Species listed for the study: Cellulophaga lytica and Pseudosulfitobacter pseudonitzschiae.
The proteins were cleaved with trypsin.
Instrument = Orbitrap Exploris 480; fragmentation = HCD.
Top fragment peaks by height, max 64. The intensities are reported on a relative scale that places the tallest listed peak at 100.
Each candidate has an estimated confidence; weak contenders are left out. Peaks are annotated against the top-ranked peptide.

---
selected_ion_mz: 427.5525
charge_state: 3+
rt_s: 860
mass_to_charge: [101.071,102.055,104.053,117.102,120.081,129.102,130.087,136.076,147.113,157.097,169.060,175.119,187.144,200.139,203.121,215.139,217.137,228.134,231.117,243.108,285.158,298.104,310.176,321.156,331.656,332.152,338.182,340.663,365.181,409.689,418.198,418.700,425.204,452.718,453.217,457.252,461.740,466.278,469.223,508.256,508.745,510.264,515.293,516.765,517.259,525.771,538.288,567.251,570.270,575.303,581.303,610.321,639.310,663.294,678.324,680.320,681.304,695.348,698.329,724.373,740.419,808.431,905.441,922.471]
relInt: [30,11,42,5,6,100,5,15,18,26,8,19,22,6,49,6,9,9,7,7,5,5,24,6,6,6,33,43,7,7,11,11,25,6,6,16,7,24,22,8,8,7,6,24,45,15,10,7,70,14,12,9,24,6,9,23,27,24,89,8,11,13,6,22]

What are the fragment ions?
mz,ion
147.113,y(1) +K
466.278,y(3) +YR
581.303,y(4) +D
695.348,y(5) +N
808.431,y(6) +L
922.471,y(7) +N
461.740,y(7)^2+
525.771,y(8)^2+ +Q
575.303,y(9)^2+ +V
231.117,b(2) +MV
129.102,y(1)-18
130.087,y(1)-17
678.324,y(5)-17
905.441,y(7)-17
516.765,y(8)-18^2+
517.259,y(8)-17^2+
203.121,a(2)
101.071,Q immonium
104.053,M immonium
136.076,Y immonium

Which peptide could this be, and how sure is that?
MVQNLNDYRK
How sure: near certain, 99%
Likely interfering peptide: GVQTMYR, 2+, precursor 427.71. Ions: b(2) 157.097, y(1) 175.119, b(3) 285.158, y(2) 338.182, y(3) 469.223, y(4) 570.270, y(5) 698.329